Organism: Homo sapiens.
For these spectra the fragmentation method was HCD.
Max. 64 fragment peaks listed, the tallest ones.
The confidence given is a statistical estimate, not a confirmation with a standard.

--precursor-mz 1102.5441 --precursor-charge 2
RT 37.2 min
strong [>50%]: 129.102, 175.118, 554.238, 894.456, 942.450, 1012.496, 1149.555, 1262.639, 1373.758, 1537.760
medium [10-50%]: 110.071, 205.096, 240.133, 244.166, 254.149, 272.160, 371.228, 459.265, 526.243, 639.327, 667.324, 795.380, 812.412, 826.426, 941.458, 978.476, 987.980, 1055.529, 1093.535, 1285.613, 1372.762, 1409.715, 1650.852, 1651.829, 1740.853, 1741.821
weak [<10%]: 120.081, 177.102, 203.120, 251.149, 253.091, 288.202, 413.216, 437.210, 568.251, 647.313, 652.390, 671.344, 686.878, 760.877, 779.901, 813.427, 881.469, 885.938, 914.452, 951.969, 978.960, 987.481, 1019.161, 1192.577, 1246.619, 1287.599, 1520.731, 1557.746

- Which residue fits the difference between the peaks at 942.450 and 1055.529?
  Here the gap is 113.079, a match for leucine or isoleucine (L/I) with its residue mass of 113.084.

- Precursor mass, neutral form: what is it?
  That works out to 2203.074 Da: (m/z − 1.00728) × 2.

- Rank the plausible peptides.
  1. MVADHLQFLHAEC(+57.02)HNIIR: almost certain

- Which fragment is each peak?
  175.118 is y1 | 288.202 is y2 | 652.390 is y5 | 812.412 is y6 | 941.458 is y7 | 1012.496 is y8 | 1149.555 is y9 | 1262.639 is y10 | 1409.715 is y11 | 1537.760 is y12 | 1650.852 is y13 | 894.456 is y14++ | 951.969 is y15++ | 987.481 is y16++ | 554.238 is b5 | 667.324 is b6 | 795.380 is b7 | 942.450 is b8 | 1055.529 is b9 | 1192.577 is b10 | 1520.731 is y12-NH3 | 760.877 is y12-NH3++ | 885.938 is y14-NH3++ | 978.476 is y16-H2O++ | 203.120 is a2 | 526.243 is a5 | 639.327 is a6 | 914.452 is a8 | 1093.535 is prec-H2O++ | 251.149 is HL internal | 253.091 is DH internal | 437.210 is ADHL internal | 110.071 is Imm-H | 120.081 is Imm-F | 987.980 is y16++ isotope

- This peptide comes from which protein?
  Cullin-2 (CUL2, Q13617), residues 270 to 287.

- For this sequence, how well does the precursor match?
  The calculated m/z comes out at 1102.5462, for an error of -1.9 ppm.